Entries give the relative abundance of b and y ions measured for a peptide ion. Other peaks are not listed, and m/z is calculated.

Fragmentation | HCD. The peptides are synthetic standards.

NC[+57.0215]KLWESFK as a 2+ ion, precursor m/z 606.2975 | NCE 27
147.113|290 = y1+,
275.081|660 = b2+,
294.181|160 = y2+,
381.213|430 = y3+,
403.176|150 = b3+,
459.711|10 = b7++,
469.261|200 = y7++,
510.256|270 = y4+,
516.260|320 = b4+,
549.276|920 = y8++,
696.335|810 = y5+,
702.339|100 = b5+,
809.419|1000 = y6+,
831.382|140 = b6+,
918.414|70 = b7+,
937.514|770 = y7+,
1065.482|80 = b8+,
1097.545|60 = y8+

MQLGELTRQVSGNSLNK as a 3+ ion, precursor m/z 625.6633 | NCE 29
147.113|60 = y1+,
260.106|370 = b2+,
261.156|90 = y2+,
373.190|40 = b3+,
374.240|20 = y3+,
461.272|20 = y4+,
529.277|10 = b9++,
551.802|20 = y10++,
602.326|50 = y11++,
622.327|10 = b11++,
632.336|30 = y6+,
658.868|90 = y12++,
719.368|80 = y7+,
723.389|40 = y13++,
751.900|580 = y14++,
808.442|1000 = y15++,
818.437|20 = y8+,
872.471|140 = y16++,
946.495|10 = y9+,
1243.646|10 = b11+

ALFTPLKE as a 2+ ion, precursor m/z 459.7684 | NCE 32
148.060|47 = y1+,
185.128|375 = b2+,
243.650|47 = y4++,
276.155|500 = y2+,
332.197|47 = b3+,
389.239|62 = y3+,
433.245|16 = b4+,
486.292|1000 = y4+,
587.340|312 = y5+,
734.408|297 = y6+

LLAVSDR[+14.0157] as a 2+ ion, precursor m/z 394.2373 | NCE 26
189.135|90 = y1+,
227.175|230 = b2+,
298.213|60 = b3+,
304.162|10 = y2+,
337.695|10 = y6++,
391.194|130 = y3+,
490.262|190 = y4+,
561.299|1000 = y5+,
674.383|160 = y6+

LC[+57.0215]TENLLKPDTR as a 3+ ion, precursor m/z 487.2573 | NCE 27
175.119|10 = y1+,
244.627|20 = y4++,
274.122|190 = b2+,
276.167|680 = y2+,
308.674|20 = y5++,
478.780|90 = y8++,
488.246|320 = y4+,
543.301|90 = y9++,
592.803|20 = b10++,
593.825|1000 = y10++,
616.341|140 = y5+,
618.255|50 = b5+,
673.840|770 = y11++,
729.425|100 = y6+,
731.339|40 = b6+,
842.509|20 = y7+,
956.552|20 = y8+

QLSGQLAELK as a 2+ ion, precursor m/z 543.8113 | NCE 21
147.113|290 = y1+,
242.150|500 = b2+,
260.197|420 = y2+,
329.182|60 = b3+,
351.213|40 = y6++,
379.724|40 = y7++,
386.203|150 = b4+,
389.239|360 = y3+,
423.240|580 = y8++,
460.277|610 = y4+,
479.782|30 = y9++,
514.262|20 = b5+,
573.361|690 = y5+,
627.346|20 = b6+,
698.383|10 = b7+,
701.419|120 = y6+,
758.441|310 = y7+,
827.426|50 = b8+,
845.473|1000 = y8+,
940.510|20 = b9+,
958.557|60 = y9+

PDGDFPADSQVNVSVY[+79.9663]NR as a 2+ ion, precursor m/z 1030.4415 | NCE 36
175.119|210 = y1+,
213.087|220 = b2+,
270.108|280 = b3+,
385.135|1000 = b4+,
532.192|420 = y3+,
631.260|100 = y4+,
700.294|80 = b7+,
718.292|770 = y5+,
817.360|220 = y6+,
931.403|460 = y7+,
1030.472|840 = y8+,
1245.562|490 = y10+,
1360.589|130 = y11+,
1528.691|270 = b15+

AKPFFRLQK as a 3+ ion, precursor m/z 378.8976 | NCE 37
147.113|200 = y1+,
200.139|70 = b2+,
275.171|50 = y2+,
346.216|10 = y5++,
388.255|60 = y3+,
419.750|40 = y6++,
468.277|60 = y7++,
544.357|100 = y4+,
691.425|740 = y5+,
838.493|1000 = y6+,
935.546|40 = y7+

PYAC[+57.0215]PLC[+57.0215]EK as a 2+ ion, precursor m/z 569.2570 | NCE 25
147.113|80 = y1+,
261.123|410 = b2+,
276.155|40 = y2+,
332.160|220 = b3+,
436.186|60 = y3+,
492.191|150 = b4+,
520.731|60 = y8++,
646.323|450 = y5+,
702.328|40 = b6+,
806.354|280 = y6+,
877.391|1000 = y7+,
991.401|60 = b8+,
1040.454|390 = y8+

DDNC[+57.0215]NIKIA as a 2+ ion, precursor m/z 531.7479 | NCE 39
203.139|760 = y2+,
231.061|740 = b2+,
331.234|1000 = y3+,
345.104|470 = b3+,
444.318|130 = y4+,
505.135|310 = b4+,
558.361|90 = y5+,
619.178|190 = b5+,
718.392|70 = y6+,
732.262|290 = b6+,
832.435|40 = y7+

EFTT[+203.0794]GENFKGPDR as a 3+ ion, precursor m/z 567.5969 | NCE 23
175.119|500 = y1+,
277.118|300 = b2+,
378.166|120 = b3+,
387.199|170 = y3+,
417.217|80 = y7++,
444.220|1000 = y4+,
481.738|80 = y8++,
510.249|890 = y9++,
572.315|240 = y5+,
662.312|70 = y10++,
712.836|220 = y11++,
719.383|160 = y6+,
833.426|280 = y7+,
962.469|80 = y8+,
1019.490|300 = y9+,
1323.618|160 = y10+

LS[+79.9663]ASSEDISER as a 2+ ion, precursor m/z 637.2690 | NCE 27
175.119|220 = y1+,
281.090|170 = b2+,
304.162|60 = y2+,
391.194|440 = y3+,
418.193|50 = y7++,
461.709|80 = y8++,
504.278|340 = y4+,
619.305|640 = y5+,
748.347|450 = y6+,
835.379|780 = y7+,
922.411|1000 = y8+,
993.448|470 = y9+,
1160.447|170 = y10+

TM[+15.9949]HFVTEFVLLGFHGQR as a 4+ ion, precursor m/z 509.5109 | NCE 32
175.119|110 = y1+,
249.133|210 = y4++,
322.667|40 = y5++,
351.178|410 = y6++,
360.199|220 = y3+,
367.171|50 = b6++,
386.149|140 = b3+,
407.720|680 = y7++,
464.262|770 = y8++,
497.258|300 = y4+,
505.226|100 = b8++,
513.796|220 = y9++,
533.218|260 = b4+,
587.330|220 = y10++,
632.286|240 = b5+,
644.326|130 = y5+,
651.851|50 = y11++,
701.348|1000 = y6+,
733.334|50 = b6+,
814.432|510 = y7+,
862.376|180 = b7+,
927.516|300 = y8+,
1009.445|130 = b8+

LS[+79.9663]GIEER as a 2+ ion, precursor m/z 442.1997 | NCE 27
273.648|100 = y4++,
281.090|200 = b2+,
304.162|580 = y2+,
338.111|20 = b3+,
433.204|1000 = y3+,
451.195|20 = b4+,
546.288|240 = y4+,
603.310|880 = y5+,
770.308|460 = y6+